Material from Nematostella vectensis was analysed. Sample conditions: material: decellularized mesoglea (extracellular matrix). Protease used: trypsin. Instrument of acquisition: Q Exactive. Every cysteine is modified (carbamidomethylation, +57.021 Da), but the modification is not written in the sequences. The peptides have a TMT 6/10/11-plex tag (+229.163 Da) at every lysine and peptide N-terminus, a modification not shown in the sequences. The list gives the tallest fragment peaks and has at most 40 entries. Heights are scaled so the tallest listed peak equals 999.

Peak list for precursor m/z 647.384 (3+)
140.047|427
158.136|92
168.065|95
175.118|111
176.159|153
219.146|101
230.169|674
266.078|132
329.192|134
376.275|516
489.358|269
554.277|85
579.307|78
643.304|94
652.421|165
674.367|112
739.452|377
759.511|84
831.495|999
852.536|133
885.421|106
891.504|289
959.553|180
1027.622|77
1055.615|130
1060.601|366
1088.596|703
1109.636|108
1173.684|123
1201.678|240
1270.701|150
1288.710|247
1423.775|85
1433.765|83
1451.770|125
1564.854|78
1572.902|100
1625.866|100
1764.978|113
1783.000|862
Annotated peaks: 376.275: y1 +K | 489.358: y2 +L | 652.421: y3 +Y | 739.452: y4 +S | 852.536: y5 +I | 1109.636: y7 +QE | 831.495: b3 +EKD | 959.553: b4 +Q | 1088.596: b5 +E | 1201.678: b6 +I | 1288.710: b7 +S | 1451.770: b8 +Y | 1564.854: b9 +L | 1270.701: b7-18 | 1433.765: b8-18 | 1060.601: a5 | 1173.684: a6 | 1423.775: a8 | 230.169: intact tag
Proposed sequence: EKDQEISYLK
Assignment confidence: 99%
From protein: E3 ubiquitin-protein ligase TRAF7 (NEMVEDRAFT_v1g159793, A7RKK9)
Residues: 312-321
Taxon: Nematostella vectensis
Residues the ladder does not order: E1-D3